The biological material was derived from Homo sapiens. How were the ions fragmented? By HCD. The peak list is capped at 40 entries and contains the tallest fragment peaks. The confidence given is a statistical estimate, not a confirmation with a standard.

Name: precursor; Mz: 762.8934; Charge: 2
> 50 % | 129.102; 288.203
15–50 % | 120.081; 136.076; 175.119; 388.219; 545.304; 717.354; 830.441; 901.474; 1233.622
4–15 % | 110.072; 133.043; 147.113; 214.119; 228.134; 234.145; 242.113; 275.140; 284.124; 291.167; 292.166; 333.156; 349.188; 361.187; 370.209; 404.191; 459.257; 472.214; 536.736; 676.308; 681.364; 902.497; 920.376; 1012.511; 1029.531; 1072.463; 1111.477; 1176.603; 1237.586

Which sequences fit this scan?
YKGFQALGDAADIR (0.99)

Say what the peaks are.
120.08 F immonium
136.08 Y immonium
175.12 y_1
275.14 b_2-17
288.20 y_2
292.17 b_2
333.16 int GFQ
349.19 b_3
370.21 int QALG
404.19 int GFQA
545.30 y_5
681.36 y_13^2
717.35 y_7
830.44 y_8
901.47 y_9
1012.51 y_10-17
1029.53 y_10
1176.60 y_11
1233.62 y_12
1237.59 b_12

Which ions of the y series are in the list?
y1, y2, y5, y7, y8, y9, y10, y11, y12 and y13.

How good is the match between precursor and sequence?
m/z calculated: 762.8939. Resulting error: -0.7 ppm.

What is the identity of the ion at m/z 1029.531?
The annotation at m/z 1029.531 is y_10, which stands for the last 10 residues (QALGDAADIR), charge 1+.

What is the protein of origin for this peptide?
Metalloproteinase inhibitor 1 (TIMP1, P01033), residues 69 to 82.